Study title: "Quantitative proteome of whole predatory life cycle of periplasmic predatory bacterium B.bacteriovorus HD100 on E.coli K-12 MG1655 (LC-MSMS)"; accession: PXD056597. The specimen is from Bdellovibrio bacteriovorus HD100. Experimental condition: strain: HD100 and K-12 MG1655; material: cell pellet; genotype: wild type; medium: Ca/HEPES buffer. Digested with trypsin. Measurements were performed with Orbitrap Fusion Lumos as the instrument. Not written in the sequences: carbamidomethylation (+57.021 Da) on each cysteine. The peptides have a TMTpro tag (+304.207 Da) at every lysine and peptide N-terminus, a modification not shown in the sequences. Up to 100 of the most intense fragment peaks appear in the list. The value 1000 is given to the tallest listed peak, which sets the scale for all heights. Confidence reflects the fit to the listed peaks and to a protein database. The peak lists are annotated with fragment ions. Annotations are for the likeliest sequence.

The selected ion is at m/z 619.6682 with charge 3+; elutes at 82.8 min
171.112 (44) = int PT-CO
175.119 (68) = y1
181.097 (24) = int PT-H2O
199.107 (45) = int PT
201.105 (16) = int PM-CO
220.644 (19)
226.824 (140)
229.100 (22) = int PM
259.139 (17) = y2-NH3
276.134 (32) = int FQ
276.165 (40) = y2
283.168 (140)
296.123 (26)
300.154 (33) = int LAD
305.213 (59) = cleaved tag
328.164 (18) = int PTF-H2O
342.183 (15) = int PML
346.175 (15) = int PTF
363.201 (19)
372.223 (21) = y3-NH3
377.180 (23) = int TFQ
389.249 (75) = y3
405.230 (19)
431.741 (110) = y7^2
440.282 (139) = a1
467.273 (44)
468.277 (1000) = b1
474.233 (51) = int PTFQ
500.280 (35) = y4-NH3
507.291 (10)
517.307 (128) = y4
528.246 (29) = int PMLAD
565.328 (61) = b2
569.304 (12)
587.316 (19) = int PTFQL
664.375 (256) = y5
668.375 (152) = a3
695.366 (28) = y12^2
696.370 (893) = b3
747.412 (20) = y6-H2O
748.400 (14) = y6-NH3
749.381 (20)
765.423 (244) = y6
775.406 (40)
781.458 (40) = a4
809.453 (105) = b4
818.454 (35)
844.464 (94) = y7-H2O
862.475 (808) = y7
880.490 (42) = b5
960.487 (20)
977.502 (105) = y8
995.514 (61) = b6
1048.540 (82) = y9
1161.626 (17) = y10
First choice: YPMLADPTFQLTR - secure
PTMs: only the fixed ones
Molecular formula: C79[13C]7H134N18[15N]2O23S
Theoretical neutral mass: 1855.9827 Da
Mass error: +0.0 ppm
Share of listed intensity explained: 90%
Backbone bonds with an ion: 12 of 12
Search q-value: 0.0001
From protein: Alkyl hydroperoxide reductase C (ahpC, Q6MK92)
Residues: 95-107
Organism: Bdellovibrio bacteriovorus
Measured neutral mass: 1855.983 Da